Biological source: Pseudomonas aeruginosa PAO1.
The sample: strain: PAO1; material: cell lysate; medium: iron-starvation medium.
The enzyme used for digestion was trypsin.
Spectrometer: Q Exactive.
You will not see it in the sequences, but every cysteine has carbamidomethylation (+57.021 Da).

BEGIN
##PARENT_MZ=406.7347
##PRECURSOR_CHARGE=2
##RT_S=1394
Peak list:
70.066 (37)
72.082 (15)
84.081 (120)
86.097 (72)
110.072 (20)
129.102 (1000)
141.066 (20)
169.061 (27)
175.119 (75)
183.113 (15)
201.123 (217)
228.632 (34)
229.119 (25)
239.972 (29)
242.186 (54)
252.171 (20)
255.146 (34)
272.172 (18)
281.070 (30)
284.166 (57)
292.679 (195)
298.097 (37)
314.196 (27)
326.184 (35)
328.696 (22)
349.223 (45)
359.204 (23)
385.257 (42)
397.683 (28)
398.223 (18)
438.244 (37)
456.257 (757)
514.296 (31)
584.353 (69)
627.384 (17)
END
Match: DLKPSPR
Reliability: 99%
PTMs: none; Chemical formula: C35H61N11O11; Calculated mass: 811.4552 Da; Mass error: -0.4 ppm; Backbone bonds with an ion: 6 of 6; Taxon: Pseudomonas aeruginosa; Measured neutral mass: 811.455 Da; Residues the ladder does not order: none
Assignments: 70.066 immonium P; 84.081 immonium K-NH3; 86.097 immonium L/I; 175.119 y(1); 201.123 a(2); 228.632 y(4)++; 229.119 b(2); 242.186 internal LK; 255.146 y(2)-NH3; 272.172 y(2); 284.166 y(5)-NH3++; 292.679 y(5)++; 349.223 y(6)++; 359.204 y(3); 398.223 parent-NH3++; 438.244 y(4)-H2O; 456.257 y(4); 584.353 y(5)